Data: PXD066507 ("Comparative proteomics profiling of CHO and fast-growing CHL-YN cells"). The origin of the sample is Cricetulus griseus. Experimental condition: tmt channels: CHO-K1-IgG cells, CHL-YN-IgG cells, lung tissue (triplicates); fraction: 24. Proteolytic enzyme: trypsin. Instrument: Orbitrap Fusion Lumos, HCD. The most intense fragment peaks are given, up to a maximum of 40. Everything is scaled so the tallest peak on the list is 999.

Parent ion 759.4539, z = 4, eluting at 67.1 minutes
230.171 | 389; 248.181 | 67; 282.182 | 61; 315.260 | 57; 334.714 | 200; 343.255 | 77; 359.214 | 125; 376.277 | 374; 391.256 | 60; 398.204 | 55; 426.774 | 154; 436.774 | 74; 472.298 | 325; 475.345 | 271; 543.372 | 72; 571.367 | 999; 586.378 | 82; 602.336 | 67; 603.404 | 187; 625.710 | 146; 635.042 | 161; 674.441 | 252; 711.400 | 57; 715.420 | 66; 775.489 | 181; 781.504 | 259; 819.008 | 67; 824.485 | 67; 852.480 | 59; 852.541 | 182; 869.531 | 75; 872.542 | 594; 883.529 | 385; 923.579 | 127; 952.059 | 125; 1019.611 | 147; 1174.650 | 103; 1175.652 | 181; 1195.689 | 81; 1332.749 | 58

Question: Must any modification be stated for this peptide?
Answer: Yes. Present: a TMT 6/10/11-plex tag on the N-terminus, a TMT 6/10/11-plex tag on K11 and a TMT 6/10/11-plex tag on K21.

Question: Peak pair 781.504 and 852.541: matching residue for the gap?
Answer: Gap of 71.037 observed, consistent with residue mass 71.037 for alanine (A).

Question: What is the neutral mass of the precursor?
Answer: 3033.786 Da, which is the difference m/z − 1.00728 multiplied by 4.

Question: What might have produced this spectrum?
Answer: [+229.1629]-ELVPIAAQLDK[+229.1629]EHLFPTAQVK[+229.1629] (almost certain)

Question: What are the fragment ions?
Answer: 571.367 is b3; 872.542 is y6; 230.171 is tag ion; 883.529 is b12++; 376.277 is y1; 472.298 is b2; 475.345 is y2; 781.504 is b5; 674.441 is y4; 603.404 is y3; 852.541 is b6; 775.489 is y5; 635.042 is b13+++; 1019.611 is y7; 923.579 is b7; 359.214 is b1; 952.059 is b13++; 586.378 is y3-NH3; 869.531 is y11-H2O++; 436.774 is y6++; 543.372 is a3; 819.008 is b11++; 602.336 is DK[+229.1629]E internal; 715.420 is LDK[+229.1629]E internal; 282.182 is PIA internal; 398.204 is PTAQ internal

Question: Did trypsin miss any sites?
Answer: The peptide has 1, after K11.

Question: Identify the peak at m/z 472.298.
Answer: m/z 472.298 is labelled b2, which refers to the first 2 residues (EL), charge 1+.

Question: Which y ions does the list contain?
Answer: y1, y2, y3, y4, y5, y6 and y7.